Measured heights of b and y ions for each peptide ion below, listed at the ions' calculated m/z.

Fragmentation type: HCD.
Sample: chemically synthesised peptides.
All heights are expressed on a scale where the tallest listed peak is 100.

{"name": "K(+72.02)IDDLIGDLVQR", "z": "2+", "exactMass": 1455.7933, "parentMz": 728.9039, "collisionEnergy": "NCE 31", "mz": [175.119, 303.178, 314.207, 402.246, 429.234, 457.277, 515.330, 528.285, 544.261, 630.357, 657.345, 687.378, 770.429, 800.462, 913.547, 1028.573, 1143.600, 1256.684], "height": [36, 19, 51, 1, 22, 3, 30, 3, 33, 12, 6, 94, 2, 64, 33, 23, 100, 1], "annotation": ["y1", "y2", "b2", "y3", "b3", "y8^2", "y4", "b9^2", "b4", "y5", "b5", "y6", "b6", "y7", "y8", "y9", "y10", "y11"]}

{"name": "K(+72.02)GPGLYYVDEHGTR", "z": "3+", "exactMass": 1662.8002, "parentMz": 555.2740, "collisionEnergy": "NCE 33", "mz": [175.119, 235.627, 258.145, 276.167, 300.148, 333.188, 355.198, 357.662, 407.196, 412.219, 470.247, 488.728, 525.303, 570.259, 599.290, 626.801, 655.312, 688.366, 694.828, 703.839, 714.317, 732.349, 813.385, 851.430, 950.498, 976.448, 1065.525, 1139.512, 1194.568, 1252.596, 1309.617], "height": [9, 16, 26, 4, 10, 36, 7, 11, 14, 6, 44, 22, 17, 28, 47, 9, 18, 24, 3, 35, 100, 12, 84, 8, 1, 100, 1, 75, 1, 8, 19], "annotation": ["y1", "y4^2", "b2", "y2", "y5^2", "y3", "b3", "y6^2", "y7^2", "b4", "y4", "y8^2", "b5", "y9^2", "y5", "y10^2", "y11^2", "b6", "b12^2", "y12^2", "y6", "y13^2", "y7", "b7", "b8", "y8", "b9", "y9", "b10", "y10", "y11"]}

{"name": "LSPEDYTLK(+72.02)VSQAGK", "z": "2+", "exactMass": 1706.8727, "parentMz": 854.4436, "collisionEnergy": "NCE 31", "mz": [147.113, 201.123, 204.134, 275.171, 298.176, 395.227, 403.230, 490.262, 502.293, 542.246, 589.330, 609.816, 641.338, 705.309, 717.362, 781.391, 789.446, 902.531, 919.441, 1003.578, 1119.557, 1281.668, 1410.711, 1507.764], "height": [100, 40, 32, 44, 32, 22, 25, 56, 5, 44, 30, 23, 4, 4, 3, 3, 31, 6, 9, 28, 31, 12, 8, 3], "annotation": ["y1", "b2", "y2", "y3", "b3", "y7^2", "y4", "y5", "y9^2", "b5", "y6", "b10^2", "y11^2", "b6", "b12^2", "b14^2", "y7", "y8", "b8", "y9", "b9", "y11", "y12", "y13"]}

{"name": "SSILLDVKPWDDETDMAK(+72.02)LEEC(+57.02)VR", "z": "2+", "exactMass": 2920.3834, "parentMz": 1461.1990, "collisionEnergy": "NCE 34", "mz": [175.119, 288.155, 401.239, 514.324, 629.350], "height": [22, 100, 76, 22, 31], "annotation": ["y1", "b3", "b4", "b5", "b6"]}

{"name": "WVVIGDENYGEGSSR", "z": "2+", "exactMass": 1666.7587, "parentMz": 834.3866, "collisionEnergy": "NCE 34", "mz": [175.119, 262.151, 286.155, 349.183, 385.223, 406.204, 435.191, 498.307, 535.247, 592.269, 642.279, 755.332, 869.375, 998.417, 1113.444, 1170.466, 1283.550, 1382.618, 1481.687], "height": [12, 2, 94, 1, 30, 19, 2, 2, 3, 19, 2, 8, 17, 29, 17, 100, 65, 54, 6], "annotation": ["y1", "y2", "b2", "y3", "b3", "y4", "y8^2", "b4", "y5", "y6", "y12^2", "y7", "y8", "y9", "y10", "y11", "y12", "y13", "y14"]}

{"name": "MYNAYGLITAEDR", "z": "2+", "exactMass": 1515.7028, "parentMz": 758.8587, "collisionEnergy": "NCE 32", "mz": [175.119, 290.146, 295.111, 409.154, 419.188, 480.191, 490.226, 591.273, 643.254, 693.338, 700.276, 704.357, 813.360, 817.441, 874.463, 926.444, 1037.526, 1108.563, 1222.606, 1385.670], "height": [53, 17, 31, 42, 5, 25, 9, 41, 4, 3, 2, 45, 3, 15, 100, 1, 70, 28, 30, 4], "annotation": ["y1", "y2", "b2", "b3", "y3", "b4", "y4", "y5", "b5", "y12^2", "b6", "y6", "b7", "y7", "y8", "b8", "y9", "y10", "y11", "y12"]}

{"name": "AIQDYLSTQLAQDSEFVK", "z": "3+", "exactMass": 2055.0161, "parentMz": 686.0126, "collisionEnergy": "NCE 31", "mz": [147.113, 185.128, 197.128, 246.181, 305.166, 313.187, 393.250, 426.709, 428.214, 518.769, 522.292, 591.277, 609.324, 704.361, 724.351, 791.393, 852.410, 872.425, 892.441, 923.447, 1020.500, 1036.531, 1133.584, 1164.589, 1265.637, 1352.669], "height": [22, 100, 4, 8, 1, 11, 14, 1, 26, 1, 4, 8, 14, 10, 56, 7, 35, 1, 1, 57, 5, 9, 1, 2, 1, 2], "annotation": ["y1", "b2", "y3^2", "y2", "y5^2", "b3", "y3", "y7^2", "b4", "y9^2", "y4", "b5", "y5", "b6", "y6", "b7", "y7", "y15^2", "b8", "y8", "b9", "y9", "b10", "y10", "y11", "y12"]}

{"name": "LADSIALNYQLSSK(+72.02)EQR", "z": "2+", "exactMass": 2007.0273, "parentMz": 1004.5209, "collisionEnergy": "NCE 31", "mz": [175.119, 185.128, 300.155, 303.178, 387.187, 432.220, 500.271, 571.309, 632.336, 684.393, 719.368, 719.370, 798.436, 806.400, 811.431, 917.465, 919.484, 961.499, 1047.543, 1202.642, 1210.606, 1324.649, 1437.733, 1508.770, 1823.913], "height": [45, 29, 30, 41, 64, 19, 30, 51, 9, 17, 54, 54, 1, 85, 6, 3, 42, 17, 68, 1, 88, 100, 69, 82, 2], "annotation": ["y1", "b2", "b3", "y2", "b4", "y3", "b5", "b6", "y4", "b7", "y5", "y11^2", "b8", "y6", "y13^2", "b16^2", "y7", "b9", "y8", "b11", "y9", "y10", "y11", "y12", "y15"]}

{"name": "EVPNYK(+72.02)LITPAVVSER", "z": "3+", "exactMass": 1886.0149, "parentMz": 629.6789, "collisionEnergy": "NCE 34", "mz": [175.119, 229.118, 304.162, 379.214, 391.194, 490.262, 589.330, 603.277, 660.367, 757.420, 803.393, 858.468, 916.477, 971.552, 1029.562, 1084.636, 1284.752, 1447.816], "height": [36, 7, 2, 26, 16, 25, 27, 4, 29, 100, 11, 38, 7, 15, 2, 8, 3, 2], "annotation": ["y1", "b2", "y2", "y7^2", "y3", "y4", "y5", "b5", "y6", "y7", "b6", "y8", "b7", "y9", "b8", "y10", "y11", "y12"]}